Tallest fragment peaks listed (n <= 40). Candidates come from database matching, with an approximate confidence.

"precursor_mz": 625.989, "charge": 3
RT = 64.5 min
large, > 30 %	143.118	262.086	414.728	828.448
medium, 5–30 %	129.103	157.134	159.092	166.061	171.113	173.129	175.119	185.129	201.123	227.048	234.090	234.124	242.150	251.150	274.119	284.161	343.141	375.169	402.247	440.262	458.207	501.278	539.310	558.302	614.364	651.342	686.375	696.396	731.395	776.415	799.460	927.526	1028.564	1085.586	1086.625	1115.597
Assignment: TC[Carbamidomethyl]ITVWSSLPGPHPAPR
ID confidence: high
PTMs: carbamidomethylation on C2 | Formula: C84H130N24O23S | Theoretical neutral mass: 1874.9461 Da | Backbone bonds with an ion: 9 of 16 | Protein match: DNA methylase adenine-specific domain-containing protein (MXAN_5861, Q1D025)
Annotated peaks:
y1	175.119
y4	440.262
y7	731.395
y8	828.448
y8^2	414.728
y10	1028.564
y11	1115.597
y11^2	558.302
y12^2	651.342
b2	262.086
b3	375.169
b4-18	458.207
a2	234.090
internal TV-28	173.129
internal TV	201.123
internal WS	274.119
immonium W	159.092
Further peaks fit a co-eluting peptide: IHEGGALLSAQLFHGGLR [z=3] - b2 251.150, y4 402.247, y6 686.375, y7 799.460, y10 1085.586

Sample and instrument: The specimen is from Myxococcus xanthus DK 1622. Conditions of this sample: strain: DK1622 derivative. Enzyme used for proteolysis: trypsin. Mass spectrometer used: Q Exactive.